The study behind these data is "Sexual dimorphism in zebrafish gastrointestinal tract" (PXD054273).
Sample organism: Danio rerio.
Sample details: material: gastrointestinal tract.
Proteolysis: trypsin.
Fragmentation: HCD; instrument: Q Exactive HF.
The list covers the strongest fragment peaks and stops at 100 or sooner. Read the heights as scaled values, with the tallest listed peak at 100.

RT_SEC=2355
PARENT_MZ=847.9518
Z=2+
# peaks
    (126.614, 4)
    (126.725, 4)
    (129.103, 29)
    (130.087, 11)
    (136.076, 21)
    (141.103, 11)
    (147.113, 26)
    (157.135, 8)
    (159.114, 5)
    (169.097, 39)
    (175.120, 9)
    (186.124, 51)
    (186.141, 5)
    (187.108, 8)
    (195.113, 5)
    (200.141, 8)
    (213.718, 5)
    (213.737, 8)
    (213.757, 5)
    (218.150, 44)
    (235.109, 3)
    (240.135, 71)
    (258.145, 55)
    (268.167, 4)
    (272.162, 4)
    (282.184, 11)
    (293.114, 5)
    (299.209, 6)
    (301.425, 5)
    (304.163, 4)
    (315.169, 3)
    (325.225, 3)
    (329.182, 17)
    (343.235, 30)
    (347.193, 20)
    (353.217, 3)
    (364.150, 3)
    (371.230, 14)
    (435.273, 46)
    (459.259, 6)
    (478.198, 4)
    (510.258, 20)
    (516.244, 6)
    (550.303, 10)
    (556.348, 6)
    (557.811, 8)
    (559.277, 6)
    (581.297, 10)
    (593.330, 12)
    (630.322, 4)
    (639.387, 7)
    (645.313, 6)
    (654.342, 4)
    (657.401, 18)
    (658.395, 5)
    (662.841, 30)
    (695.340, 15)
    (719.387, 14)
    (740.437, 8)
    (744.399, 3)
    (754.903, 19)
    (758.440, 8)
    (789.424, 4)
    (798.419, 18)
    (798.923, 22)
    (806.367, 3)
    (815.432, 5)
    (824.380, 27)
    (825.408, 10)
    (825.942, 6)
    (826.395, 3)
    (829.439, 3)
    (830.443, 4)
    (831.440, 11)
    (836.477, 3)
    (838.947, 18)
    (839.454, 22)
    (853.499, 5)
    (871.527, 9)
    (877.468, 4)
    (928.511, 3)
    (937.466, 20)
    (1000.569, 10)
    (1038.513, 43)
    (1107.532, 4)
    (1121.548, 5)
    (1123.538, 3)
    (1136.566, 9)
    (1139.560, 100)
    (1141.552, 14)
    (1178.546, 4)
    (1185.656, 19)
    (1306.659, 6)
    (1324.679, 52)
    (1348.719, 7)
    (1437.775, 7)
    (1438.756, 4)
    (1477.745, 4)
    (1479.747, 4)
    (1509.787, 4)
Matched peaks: y1 +K (147.113), y2 +A (218.150), y3 +E (347.193), y4 +Y (510.258), y5 +A (581.297), y6 +N (695.340), y7 +E (824.380), y8 +I (937.466), y9 +T (1038.513), y10 +T (1139.560), y11 +K[+57.0215] (1324.679), y11²⁺ (662.841), y12 +I (1437.775), y12²⁺ (719.387), y13²⁺ +A (754.903), y14²⁺ +S (798.419), b2 +VS (187.108), b3 +A (258.145), b4 +I (371.230), b5 +K[+57.0215] (556.348), b6 +T (657.401), b7 +T (758.440), b8 +I (871.527), b9 +E (1000.569), b10²⁺ +N (557.811), b11 +A (1185.656), b11²⁺ (593.330), b12 +Y (1348.719), b13 +E (1477.745), y1-H2O (129.103), y1-NH3 (130.087), y2-H2O (200.141), y3-H2O (329.182), y7-H2O (806.367), y10-H2O (1121.548), y11-H2O (1306.659), b2-H2O (169.097), b3-H2O (240.135), b4-H2O (353.217), b6-H2O (639.387), b7-H2O (740.437), a2 (159.114), a4 (343.235), precursor-H2O²⁺ (838.947), AY internal (235.109), SAI internal (272.162), YE internal (293.114), IK[+57.0215] internal (299.209), AYE internal (364.150), ENAY internal (478.198), Imm-Y (136.076), y14²⁺ isotope (798.923), precursor-H2O²⁺ isotope (839.454)
Leading candidate: VSAIK[+57.0215]TTIENAYEAK [0.90]
PTMs: carbamidomethylation on K5; Calculated mass: 1693.8887 Da; Precursor mass error: +0.2 ppm; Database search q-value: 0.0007